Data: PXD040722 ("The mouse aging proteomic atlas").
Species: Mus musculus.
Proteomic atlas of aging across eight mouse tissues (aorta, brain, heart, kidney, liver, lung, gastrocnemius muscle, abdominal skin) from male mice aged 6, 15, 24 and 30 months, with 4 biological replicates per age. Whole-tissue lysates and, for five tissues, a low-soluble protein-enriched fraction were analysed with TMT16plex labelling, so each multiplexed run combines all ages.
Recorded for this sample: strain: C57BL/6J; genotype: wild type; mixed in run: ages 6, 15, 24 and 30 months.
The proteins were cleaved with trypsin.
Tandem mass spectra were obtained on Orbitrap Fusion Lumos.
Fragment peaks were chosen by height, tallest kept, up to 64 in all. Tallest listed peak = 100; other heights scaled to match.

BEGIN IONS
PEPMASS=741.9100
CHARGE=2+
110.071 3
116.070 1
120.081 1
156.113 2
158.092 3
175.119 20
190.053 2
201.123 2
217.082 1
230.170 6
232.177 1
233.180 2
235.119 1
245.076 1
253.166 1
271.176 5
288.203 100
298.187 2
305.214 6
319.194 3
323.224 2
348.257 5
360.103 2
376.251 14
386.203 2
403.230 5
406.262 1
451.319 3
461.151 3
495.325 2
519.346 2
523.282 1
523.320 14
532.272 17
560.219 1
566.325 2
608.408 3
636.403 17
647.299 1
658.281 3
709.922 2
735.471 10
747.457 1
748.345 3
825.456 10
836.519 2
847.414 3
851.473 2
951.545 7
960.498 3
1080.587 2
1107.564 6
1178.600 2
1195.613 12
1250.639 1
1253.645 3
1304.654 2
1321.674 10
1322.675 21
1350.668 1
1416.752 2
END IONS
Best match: [TMTpro]-AFIVTDEDIR, probability 99%
Formula: C60[13C]7H108N14[15N]2O21 | Precursor mass error: +0.3 ppm | Cleavages seen: 9 of 9 | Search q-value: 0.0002 | Protein: Methyl-CpG-binding domain protein 2 (Mbd2, Q9Z2E1) | Residues: 364-373 | Taxon: Mus musculus | Order not shown by the fragments: none
Fragment matches: y1+ (175.119) | y2+ (288.203) | y3+ (403.230) | y4+ (532.272) | y5+ (647.299) | y6+ (748.345) | y7+ (847.414) | y8+ (960.498) | y9+ (1107.564) | b1+ (376.251) | b2+ (523.320) | b3+ (636.403) | b4+ (735.471) | b5+ (836.519) | b6+ (951.545) | b7+ (1080.587) | b8+ (1195.613) | y1-NH3+ (158.092) | y2-NH3+ (271.176) | y3-NH3+ (386.203) | a1+ (348.257) | a2+ (495.325) | a3+ (608.408) | internal-VT (201.123) | internal-TD (217.082) | internal-DE (245.076) | internal-DED (360.103) | internal-TDED (461.151) | immonium F (120.081) | intact tag (305.214)